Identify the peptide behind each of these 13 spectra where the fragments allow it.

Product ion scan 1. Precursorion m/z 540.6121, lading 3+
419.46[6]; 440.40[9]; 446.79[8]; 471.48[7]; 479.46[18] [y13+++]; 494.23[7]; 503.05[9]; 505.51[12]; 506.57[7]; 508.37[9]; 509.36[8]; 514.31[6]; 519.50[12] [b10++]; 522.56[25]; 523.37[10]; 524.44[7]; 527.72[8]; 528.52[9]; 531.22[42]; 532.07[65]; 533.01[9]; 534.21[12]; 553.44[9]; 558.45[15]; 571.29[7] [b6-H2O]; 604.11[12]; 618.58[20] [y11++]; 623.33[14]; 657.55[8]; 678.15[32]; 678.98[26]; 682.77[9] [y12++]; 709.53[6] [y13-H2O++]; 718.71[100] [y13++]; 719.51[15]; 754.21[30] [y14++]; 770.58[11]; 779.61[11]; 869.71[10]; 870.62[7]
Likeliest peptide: IAAEGM(ox)VVSYIHASR
P(correct): 90%
Next best: none in contention

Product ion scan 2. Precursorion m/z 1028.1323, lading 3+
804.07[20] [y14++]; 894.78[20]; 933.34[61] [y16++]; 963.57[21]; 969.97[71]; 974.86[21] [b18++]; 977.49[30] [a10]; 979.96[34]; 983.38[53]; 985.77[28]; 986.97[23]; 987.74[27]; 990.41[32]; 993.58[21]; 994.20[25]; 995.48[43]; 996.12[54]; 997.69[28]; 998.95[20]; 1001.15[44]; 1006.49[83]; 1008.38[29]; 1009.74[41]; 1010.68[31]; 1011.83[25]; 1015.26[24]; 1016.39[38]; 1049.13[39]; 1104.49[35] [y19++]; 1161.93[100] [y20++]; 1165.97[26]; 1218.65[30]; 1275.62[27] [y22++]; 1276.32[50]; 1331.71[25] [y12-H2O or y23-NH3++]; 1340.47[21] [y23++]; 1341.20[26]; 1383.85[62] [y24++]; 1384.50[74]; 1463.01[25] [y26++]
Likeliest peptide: ASSASEDIDENVEEEQTNVDVPHPVSER
P(correct): 90%
Next best: none in contention

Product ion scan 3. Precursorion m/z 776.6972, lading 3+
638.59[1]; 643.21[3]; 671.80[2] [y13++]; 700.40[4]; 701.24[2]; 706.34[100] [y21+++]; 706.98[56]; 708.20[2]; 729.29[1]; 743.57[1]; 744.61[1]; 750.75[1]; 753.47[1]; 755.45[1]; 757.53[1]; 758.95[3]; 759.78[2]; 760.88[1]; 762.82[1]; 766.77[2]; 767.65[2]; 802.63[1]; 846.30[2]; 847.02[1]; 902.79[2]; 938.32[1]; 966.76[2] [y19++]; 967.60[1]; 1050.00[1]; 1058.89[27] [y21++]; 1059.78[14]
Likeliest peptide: VLPSGALSM(ox)DGPPTTHSDTGTDR
P(correct): 90%
Next best: none in contention

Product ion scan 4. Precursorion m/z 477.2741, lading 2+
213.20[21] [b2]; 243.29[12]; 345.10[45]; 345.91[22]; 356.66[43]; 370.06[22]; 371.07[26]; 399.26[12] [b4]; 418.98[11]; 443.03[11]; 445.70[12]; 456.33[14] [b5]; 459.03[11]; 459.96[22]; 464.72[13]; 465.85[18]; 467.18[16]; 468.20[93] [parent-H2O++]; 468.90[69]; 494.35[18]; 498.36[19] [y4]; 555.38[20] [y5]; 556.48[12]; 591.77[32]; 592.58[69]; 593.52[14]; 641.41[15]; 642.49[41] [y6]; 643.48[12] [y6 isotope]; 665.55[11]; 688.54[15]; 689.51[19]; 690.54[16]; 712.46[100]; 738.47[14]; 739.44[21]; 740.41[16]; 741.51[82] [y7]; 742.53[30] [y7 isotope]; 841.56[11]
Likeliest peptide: LVVSGPEPR
P(correct): 99%
Next best: none in contention

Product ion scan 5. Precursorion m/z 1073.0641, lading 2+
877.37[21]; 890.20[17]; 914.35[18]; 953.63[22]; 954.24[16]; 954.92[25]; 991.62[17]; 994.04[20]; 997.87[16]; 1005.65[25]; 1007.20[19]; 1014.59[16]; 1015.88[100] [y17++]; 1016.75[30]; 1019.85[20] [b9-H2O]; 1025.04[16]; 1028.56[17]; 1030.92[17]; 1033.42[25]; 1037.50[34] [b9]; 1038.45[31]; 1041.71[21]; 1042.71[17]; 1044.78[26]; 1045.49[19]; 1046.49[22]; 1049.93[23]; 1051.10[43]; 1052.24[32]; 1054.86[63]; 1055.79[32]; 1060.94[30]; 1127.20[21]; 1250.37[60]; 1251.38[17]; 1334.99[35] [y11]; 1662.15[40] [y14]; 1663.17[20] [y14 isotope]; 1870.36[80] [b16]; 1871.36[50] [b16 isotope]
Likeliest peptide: DRPDLTLPESLQLYLDTR
P(correct): 90%
Next best: none in contention

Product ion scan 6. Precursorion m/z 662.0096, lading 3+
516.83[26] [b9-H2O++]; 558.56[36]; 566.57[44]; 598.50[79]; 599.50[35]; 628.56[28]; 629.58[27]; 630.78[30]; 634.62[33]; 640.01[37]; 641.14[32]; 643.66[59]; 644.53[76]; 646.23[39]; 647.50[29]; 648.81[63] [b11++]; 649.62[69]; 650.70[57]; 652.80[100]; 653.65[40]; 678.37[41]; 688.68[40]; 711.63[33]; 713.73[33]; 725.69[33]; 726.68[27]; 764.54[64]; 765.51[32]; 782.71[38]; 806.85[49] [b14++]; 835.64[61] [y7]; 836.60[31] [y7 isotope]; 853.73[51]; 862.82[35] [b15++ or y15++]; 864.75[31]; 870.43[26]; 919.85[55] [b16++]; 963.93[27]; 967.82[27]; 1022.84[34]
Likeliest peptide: YPLNFTQVSVM(ox)ADEILK
P(correct): 90%
Next best: none in contention

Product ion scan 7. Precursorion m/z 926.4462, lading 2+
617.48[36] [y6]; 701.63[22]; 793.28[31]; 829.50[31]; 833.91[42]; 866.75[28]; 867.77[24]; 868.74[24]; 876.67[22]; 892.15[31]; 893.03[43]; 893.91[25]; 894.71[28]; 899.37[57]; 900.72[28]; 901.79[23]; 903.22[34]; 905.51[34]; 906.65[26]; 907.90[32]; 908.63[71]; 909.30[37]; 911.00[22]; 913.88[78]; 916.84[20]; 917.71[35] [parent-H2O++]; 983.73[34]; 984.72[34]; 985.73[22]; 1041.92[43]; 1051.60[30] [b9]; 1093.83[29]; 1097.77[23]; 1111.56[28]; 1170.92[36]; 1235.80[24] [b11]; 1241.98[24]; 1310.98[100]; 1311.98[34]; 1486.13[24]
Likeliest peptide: (ac)-M(ox)DVVTSTQMLAGQGIDK
P(correct): 30%
Next best: (ac)-MDVVTSTQM(ox)LAGQGIDK, 30%
Same sequence; the site is what is uncertain.

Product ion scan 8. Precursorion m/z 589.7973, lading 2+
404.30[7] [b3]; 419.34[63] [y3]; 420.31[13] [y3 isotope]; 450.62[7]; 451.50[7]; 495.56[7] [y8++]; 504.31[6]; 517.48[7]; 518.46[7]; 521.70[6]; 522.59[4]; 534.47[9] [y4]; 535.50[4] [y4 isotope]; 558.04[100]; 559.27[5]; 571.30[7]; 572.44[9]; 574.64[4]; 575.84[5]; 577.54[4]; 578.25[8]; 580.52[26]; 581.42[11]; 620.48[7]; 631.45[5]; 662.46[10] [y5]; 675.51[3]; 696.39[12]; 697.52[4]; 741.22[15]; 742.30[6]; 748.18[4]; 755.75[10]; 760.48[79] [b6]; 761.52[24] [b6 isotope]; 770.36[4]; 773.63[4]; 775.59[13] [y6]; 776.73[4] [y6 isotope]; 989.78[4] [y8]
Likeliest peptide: (ac)-M(ox)DVLKDPFR
P(correct): 99%
Next best: none in contention

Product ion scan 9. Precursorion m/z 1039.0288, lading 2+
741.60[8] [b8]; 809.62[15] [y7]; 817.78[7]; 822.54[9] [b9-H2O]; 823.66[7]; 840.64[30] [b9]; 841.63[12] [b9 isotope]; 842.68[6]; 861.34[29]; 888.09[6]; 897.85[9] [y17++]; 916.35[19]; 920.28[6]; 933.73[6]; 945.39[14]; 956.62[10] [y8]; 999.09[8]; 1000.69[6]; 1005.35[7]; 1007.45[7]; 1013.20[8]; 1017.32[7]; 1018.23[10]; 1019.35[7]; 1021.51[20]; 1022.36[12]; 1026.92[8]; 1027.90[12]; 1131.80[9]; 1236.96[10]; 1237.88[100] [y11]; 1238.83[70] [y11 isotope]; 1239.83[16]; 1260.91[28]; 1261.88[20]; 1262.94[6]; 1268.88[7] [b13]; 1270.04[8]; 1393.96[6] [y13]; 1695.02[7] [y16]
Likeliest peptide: VLAVGEDGVPLAFYEDPTGK
P(correct): 90%
Next best: none in contention

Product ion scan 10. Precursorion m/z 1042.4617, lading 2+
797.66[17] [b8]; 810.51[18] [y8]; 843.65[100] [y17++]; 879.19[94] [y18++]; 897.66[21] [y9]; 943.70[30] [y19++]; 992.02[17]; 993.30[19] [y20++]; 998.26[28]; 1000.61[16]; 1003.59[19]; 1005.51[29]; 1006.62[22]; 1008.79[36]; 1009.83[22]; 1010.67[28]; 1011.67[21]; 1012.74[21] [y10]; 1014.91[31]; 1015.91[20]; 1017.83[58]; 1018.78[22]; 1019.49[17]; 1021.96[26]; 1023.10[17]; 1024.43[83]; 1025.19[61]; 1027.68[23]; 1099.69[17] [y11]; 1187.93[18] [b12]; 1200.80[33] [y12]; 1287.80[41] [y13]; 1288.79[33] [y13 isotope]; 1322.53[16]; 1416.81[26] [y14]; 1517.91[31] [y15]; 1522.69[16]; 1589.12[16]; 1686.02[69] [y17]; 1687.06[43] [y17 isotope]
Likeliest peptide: VVEAPATESTSDSSGSSETDK
P(correct): 99%
Next best: none in contention

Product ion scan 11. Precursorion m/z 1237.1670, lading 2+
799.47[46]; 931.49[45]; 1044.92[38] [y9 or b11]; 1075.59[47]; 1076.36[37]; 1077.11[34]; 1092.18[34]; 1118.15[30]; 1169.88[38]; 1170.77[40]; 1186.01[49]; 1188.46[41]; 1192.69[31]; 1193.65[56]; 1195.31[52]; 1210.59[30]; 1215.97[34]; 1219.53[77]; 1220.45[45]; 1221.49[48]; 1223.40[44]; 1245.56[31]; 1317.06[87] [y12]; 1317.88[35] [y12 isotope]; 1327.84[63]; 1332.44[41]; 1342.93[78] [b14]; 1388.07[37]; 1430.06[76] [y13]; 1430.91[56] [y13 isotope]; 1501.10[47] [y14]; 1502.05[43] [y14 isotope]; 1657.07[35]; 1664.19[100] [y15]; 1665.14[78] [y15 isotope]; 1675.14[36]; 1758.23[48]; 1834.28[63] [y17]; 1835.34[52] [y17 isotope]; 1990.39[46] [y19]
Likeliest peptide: VLTVAGVGIYALANSLYNVDAGHR
P(correct): 90%
Next best: none in contention

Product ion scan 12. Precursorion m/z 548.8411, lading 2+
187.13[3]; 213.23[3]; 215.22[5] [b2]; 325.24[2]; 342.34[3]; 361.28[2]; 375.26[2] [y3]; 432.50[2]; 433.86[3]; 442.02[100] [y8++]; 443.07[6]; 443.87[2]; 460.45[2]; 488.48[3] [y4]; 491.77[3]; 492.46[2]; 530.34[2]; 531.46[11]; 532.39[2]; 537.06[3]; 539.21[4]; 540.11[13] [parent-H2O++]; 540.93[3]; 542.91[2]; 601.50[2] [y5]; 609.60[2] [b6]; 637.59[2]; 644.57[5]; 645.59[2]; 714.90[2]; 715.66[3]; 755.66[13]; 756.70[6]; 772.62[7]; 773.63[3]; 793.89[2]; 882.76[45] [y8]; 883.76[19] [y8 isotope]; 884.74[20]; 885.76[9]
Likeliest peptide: TIPLALIAER
P(correct): 90%
Next best: none in contention

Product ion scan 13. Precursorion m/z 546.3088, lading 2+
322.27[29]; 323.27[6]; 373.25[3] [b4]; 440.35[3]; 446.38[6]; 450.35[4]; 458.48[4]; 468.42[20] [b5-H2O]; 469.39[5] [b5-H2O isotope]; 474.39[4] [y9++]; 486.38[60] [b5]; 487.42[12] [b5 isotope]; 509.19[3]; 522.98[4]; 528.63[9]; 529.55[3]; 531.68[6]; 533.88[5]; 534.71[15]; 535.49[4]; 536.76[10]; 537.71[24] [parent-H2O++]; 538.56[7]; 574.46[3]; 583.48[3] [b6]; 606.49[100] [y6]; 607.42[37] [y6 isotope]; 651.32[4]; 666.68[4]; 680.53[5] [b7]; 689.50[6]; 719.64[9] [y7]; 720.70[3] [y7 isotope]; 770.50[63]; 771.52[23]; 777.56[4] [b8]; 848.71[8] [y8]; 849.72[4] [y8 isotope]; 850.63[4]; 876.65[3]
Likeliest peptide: GSVELPPPPAK
P(correct): 99%
Next best: none in contention

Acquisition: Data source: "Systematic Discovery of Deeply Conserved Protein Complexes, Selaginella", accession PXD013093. The biological source of the sample is Selaginella moellendorffii. Digestion: trypsin. MS/MS acquired on Orbitrap Fusion Lumos. Fragment m/z values are accurate only to about 0.5.